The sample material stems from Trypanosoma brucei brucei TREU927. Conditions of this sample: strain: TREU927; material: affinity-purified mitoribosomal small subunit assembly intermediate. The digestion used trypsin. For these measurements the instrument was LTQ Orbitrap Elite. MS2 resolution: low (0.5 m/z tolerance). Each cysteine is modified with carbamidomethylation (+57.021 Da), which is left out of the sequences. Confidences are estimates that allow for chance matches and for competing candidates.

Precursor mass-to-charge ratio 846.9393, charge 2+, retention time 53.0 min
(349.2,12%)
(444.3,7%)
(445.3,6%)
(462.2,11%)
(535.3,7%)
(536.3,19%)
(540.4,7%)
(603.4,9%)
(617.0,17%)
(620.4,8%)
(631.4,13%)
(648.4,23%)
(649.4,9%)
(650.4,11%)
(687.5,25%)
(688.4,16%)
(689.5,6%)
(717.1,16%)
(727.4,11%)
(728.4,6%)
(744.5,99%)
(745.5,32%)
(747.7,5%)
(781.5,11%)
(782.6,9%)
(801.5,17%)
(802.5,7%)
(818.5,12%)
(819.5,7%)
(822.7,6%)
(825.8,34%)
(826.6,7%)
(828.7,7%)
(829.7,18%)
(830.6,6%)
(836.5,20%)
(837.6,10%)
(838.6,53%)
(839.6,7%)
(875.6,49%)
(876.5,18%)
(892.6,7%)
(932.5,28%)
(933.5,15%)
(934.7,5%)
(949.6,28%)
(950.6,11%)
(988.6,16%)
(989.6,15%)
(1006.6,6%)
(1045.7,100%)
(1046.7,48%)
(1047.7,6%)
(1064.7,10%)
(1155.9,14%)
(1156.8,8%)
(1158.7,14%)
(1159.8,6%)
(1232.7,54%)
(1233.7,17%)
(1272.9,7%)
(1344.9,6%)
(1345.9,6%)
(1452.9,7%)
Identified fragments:
349.2  y3 +TTK
462.2  y4 +I
687.5  y6 +PQ
744.5  y7 +G
875.6  y8 +M
988.6  y9 +L
1045.7  y10 +G
1158.7  y11 +I
1272.9  y12 +N
717.1  y13++ +C
535.3  b4
648.4  b5 +I
818.5  b7 +GL
949.6  b8 +M
1006.6  b9 +G
1344.9  b12 +PQI
444.3  y4-H2O
727.4  y7-NH3
781.5  y14-H2O++
631.4  b5-NH3
801.5  b7-NH3
932.5  b8-NH3
620.4  a5
649.4  b5 M+1
728.4  y7-NH3 M+1
745.5  y7 M+1
802.5  b7-NH3 M+1
819.5  b7 M+1
876.5  y8 M+1
933.5  b8-NH3 M+1
950.6  b8 M+1
1046.7  y10 M+1
1159.8  y11 M+1
1345.9  b12 M+1
Proposed peptides:
- LFCNIGLMGPQITTK - good
Calculated mass: 1691.8739 Da
Error: -5.8 ppm
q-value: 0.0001
Protein match: Uncharacterized protein (Tb11.01.2920, Q383G5)